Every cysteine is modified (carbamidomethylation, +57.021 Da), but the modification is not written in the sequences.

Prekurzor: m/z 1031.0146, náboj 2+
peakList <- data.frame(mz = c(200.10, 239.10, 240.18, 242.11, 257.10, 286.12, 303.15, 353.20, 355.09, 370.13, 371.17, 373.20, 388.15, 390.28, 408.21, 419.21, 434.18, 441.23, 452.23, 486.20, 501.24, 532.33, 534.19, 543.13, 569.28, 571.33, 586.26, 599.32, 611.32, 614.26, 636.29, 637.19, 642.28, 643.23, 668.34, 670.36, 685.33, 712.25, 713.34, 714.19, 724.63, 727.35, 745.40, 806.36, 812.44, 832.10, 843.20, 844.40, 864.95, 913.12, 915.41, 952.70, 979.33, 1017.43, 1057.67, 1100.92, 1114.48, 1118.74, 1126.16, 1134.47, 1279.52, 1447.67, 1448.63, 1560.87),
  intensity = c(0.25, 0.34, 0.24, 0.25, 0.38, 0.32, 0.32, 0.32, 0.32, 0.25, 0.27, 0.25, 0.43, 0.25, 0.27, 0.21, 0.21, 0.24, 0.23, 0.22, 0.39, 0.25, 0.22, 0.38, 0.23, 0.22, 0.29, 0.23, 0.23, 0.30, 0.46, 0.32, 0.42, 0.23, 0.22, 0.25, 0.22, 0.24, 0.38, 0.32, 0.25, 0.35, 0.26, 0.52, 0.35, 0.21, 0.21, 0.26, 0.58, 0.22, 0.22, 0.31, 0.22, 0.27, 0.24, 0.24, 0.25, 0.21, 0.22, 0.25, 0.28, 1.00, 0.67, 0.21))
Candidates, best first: {"LMQQLPAGGEMVAVMASEAK": "90%"}
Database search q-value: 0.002
Observed mass: 2060.015 Da
Ion assignments:
m/z 434.18: y4
m/z 636.29: y6
m/z 806.36: y8
m/z 1279.52: y13
m/z 1447.67: y15
m/z 724.63: y15^2
m/z 1560.87: y16
m/z 373.20: b3
m/z 501.24: b4
m/z 614.26: b5
m/z 200.10: y2-18
m/z 355.09: b3-18
m/z 586.26: a5
m/z 1448.63: y15 iso1

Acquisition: Material from Trichodesmium erythraeum IMS101 was analysed. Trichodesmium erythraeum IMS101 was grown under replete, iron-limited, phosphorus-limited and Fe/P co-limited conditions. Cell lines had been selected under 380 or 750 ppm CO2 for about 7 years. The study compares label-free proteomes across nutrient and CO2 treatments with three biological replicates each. Experimental condition: strain: IMS101. Proteins were subjected to digestion with trypsin. Data were collected on Orbitrap Fusion. The fragment scans are low resolution (about ±0.5 m/z).